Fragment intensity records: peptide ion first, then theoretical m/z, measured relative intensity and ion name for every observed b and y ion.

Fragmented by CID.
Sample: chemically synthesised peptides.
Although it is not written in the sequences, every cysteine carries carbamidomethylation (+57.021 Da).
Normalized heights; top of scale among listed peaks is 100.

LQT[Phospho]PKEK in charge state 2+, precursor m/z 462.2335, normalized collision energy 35
147.113 Th, 7 y1
242.150 Th, 73 b2
251.155 Th, 2 y4^2
276.155 Th, 12 y2
341.662 Th, 3 y5^2
389.181 Th, 4 b6^2
404.250 Th, 67 y3
405.691 Th, 16 y6^2
423.164 Th, 60 b3
501.303 Th, 100 y4
520.217 Th, 2 b4
648.312 Th, 24 b5
682.317 Th, 88 y5
777.354 Th, 18 b6
810.376 Th, 14 y6

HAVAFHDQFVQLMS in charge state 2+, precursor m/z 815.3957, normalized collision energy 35
478.233 Th, 2 y4
526.277 Th, 1 b5
527.249 Th, 2 b9^2
577.301 Th, 5 y5
626.295 Th, 1 y10^2
640.812 Th, 47 b11^2
663.336 Th, 1 b6
697.354 Th, 100 b12^2
724.370 Th, 2 y6
762.874 Th, 58 b13^2
778.363 Th, 2 b7
906.422 Th, 2 b8
1053.490 Th, 3 b9
1152.558 Th, 13 b10
1280.617 Th, 4 b11
1322.620 Th, 1 y11
1421.688 Th, 1 y12

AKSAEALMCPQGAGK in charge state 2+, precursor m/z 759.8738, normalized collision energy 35
275.171 Th, 6 y3
287.171 Th, 3 b3
332.193 Th, 14 y4
358.208 Th, 8 b4
359.171 Th, 16 y7^2
424.691 Th, 5 y8^2
460.251 Th, 5 y5
481.725 Th, 3 b9^2
487.251 Th, 17 b5
516.752 Th, 9 y10^2
530.252 Th, 5 b10^2
557.304 Th, 64 y6
558.288 Th, 25 b6
581.273 Th, 5 y11^2
594.281 Th, 6 b11^2
616.792 Th, 6 y12^2
622.792 Th, 6 b12^2
658.310 Th, 9 b13^2
660.308 Th, 6 y13^2
671.372 Th, 48 b7
686.821 Th, 19 b14^2
717.335 Th, 100 y7
724.355 Th, 25 y14^2
802.413 Th, 61 b8
848.375 Th, 98 y8
961.459 Th, 77 y9
962.443 Th, 69 b9
1032.496 Th, 69 y10
1059.496 Th, 3 b10
1161.539 Th, 27 y11
1187.555 Th, 17 b11
1232.576 Th, 20 y12
1244.576 Th, 8 b12
1315.613 Th, 23 b13
1319.608 Th, 55 y13
1372.635 Th, 9 b14

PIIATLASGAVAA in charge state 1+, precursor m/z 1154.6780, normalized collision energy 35
609.397 Th, 3 b6
680.434 Th, 6 b7
767.466 Th, 6 b8
824.488 Th, 10 b9
895.525 Th, 51 b10
994.593 Th, 100 b11
1065.630 Th, 89 b12

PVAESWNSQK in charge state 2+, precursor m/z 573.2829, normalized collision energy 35
197.128 Th, 16 b2
268.166 Th, 9 b3
275.171 Th, 1 y2
362.203 Th, 5 y3
397.208 Th, 10 b4
475.222 Th, 2 y8^2
476.246 Th, 7 y4
484.240 Th, 6 b5
524.757 Th, 6 y9^2
662.326 Th, 9 y5
670.320 Th, 3 b6
749.358 Th, 28 y6
784.362 Th, 3 b7
871.394 Th, 2 b8
878.400 Th, 19 y7
949.437 Th, 100 y8
999.453 Th, 5 b9
1048.506 Th, 8 y9

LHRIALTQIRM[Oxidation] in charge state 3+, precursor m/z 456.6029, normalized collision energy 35
166.053 Th, 2 y1
251.150 Th, 10 b2
260.671 Th, 2 b4^2
282.152 Th, 9 y4^2
296.190 Th, 18 b5^2
322.154 Th, 5 y2
332.676 Th, 8 y5^2
352.732 Th, 38 b6^2
389.218 Th, 6 y6^2
403.256 Th, 17 b7^2
407.251 Th, 6 b3
424.737 Th, 5 y7^2
435.238 Th, 100 y3
467.285 Th, 6 b8^2
520.335 Th, 2 b4
523.827 Th, 5 b9^2
559.329 Th, 42 y9^2
563.297 Th, 16 y4
591.373 Th, 13 b5
601.878 Th, 6 b10^2
627.859 Th, 18 y10^2
664.345 Th, 18 y5
704.457 Th, 12 b6
777.429 Th, 5 y6
805.504 Th, 1 b7

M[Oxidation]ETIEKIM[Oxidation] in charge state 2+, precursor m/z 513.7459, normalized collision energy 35
166.053 Th, 14 y1
268.641 Th, 2 y4^2
277.085 Th, 64 b2
279.137 Th, 18 y2
325.183 Th, 2 y5^2
374.681 Th, 3 b6^2
375.707 Th, 2 y6^2
378.133 Th, 29 b3
407.232 Th, 29 y3
431.223 Th, 17 b7^2
440.228 Th, 2 y7^2
491.217 Th, 12 b4
536.275 Th, 71 y4
620.260 Th, 10 b5
649.359 Th, 65 y5
748.355 Th, 7 b6
750.407 Th, 100 y6
861.439 Th, 27 b7
879.449 Th, 5 y7

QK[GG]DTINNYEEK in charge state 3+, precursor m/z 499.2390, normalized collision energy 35
147.113 Th, 1 y1
276.155 Th, 9 y2
284.634 Th, 2 y4^2
341.656 Th, 54 y5^2
350.685 Th, 22 b5^2
371.204 Th, 1 b2
398.677 Th, 100 y6^2
405.198 Th, 13 y3
407.706 Th, 8 b6^2
455.219 Th, 3 y7^2
464.728 Th, 9 b7^2
486.231 Th, 4 b3
546.259 Th, 5 b8^2
563.257 Th, 6 y9^2
568.261 Th, 25 y4
587.278 Th, 4 b4
610.781 Th, 4 b9^2
675.302 Th, 11 b10^2
682.304 Th, 46 y5
684.326 Th, 8 y10^2
700.362 Th, 20 b5
796.347 Th, 96 y6
814.405 Th, 2 b6
928.448 Th, 1 b7

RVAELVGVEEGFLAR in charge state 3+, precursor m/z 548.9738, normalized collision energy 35
175.119 Th, 7 y1
246.156 Th, 36 y2
334.708 Th, 6 b6^2
346.690 Th, 4 y6^2
359.240 Th, 23 y3
363.219 Th, 12 b7^2
411.211 Th, 13 y7^2
412.753 Th, 40 b8^2
456.257 Th, 3 b4
460.745 Th, 9 y8^2
477.274 Th, 33 b9^2
489.256 Th, 26 y9^2
506.309 Th, 30 y4
538.790 Th, 4 y10^2
541.796 Th, 36 b10^2
563.330 Th, 75 y5
569.341 Th, 13 b5
570.306 Th, 24 b11^2
595.332 Th, 1 y11^2
643.841 Th, 39 b12^2
668.409 Th, 36 b6
692.373 Th, 37 y6
700.383 Th, 100 b13^2
725.430 Th, 32 b7
735.901 Th, 52 b14^2
821.415 Th, 42 y7
824.499 Th, 29 b8
920.484 Th, 2 y8
953.541 Th, 5 b9
977.505 Th, 7 y9

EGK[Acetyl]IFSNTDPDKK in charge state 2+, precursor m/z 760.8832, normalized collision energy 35
275.208 Th, 23 y2
352.684 Th, 4 b6^2
357.177 Th, 45 b3
390.235 Th, 6 y3
409.206 Th, 4 y7^2
452.722 Th, 2 y8^2
460.230 Th, 7 b8^2
470.261 Th, 15 b4
487.287 Th, 77 y4
517.743 Th, 3 b9^2
526.256 Th, 8 y9^2
566.269 Th, 6 b10^2
582.798 Th, 12 y10^2
602.314 Th, 17 y5
617.329 Th, 16 b5
623.783 Th, 5 b11^2
667.851 Th, 100 y11^2
696.362 Th, 55 y12^2
703.362 Th, 18 y6
704.361 Th, 6 b6
817.405 Th, 16 y7
818.404 Th, 3 b7
904.437 Th, 30 y8
1034.479 Th, 49 b9
1051.505 Th, 42 y9
1131.532 Th, 3 b10
1164.589 Th, 49 y10
1246.559 Th, 7 b11
1374.654 Th, 13 b12
1391.717 Th, 3 y12

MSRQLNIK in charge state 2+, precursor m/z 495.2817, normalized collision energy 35
147.113 Th, 9 y1
244.166 Th, 31 y4^2
260.197 Th, 4 y2
308.195 Th, 1 y5^2
365.687 Th, 5 b6^2
374.240 Th, 23 y3
375.181 Th, 3 b3
422.229 Th, 4 b7^2
487.324 Th, 28 y4
503.239 Th, 12 b4
615.382 Th, 1 y5
616.324 Th, 99 b5
730.366 Th, 65 b6
843.451 Th, 100 b7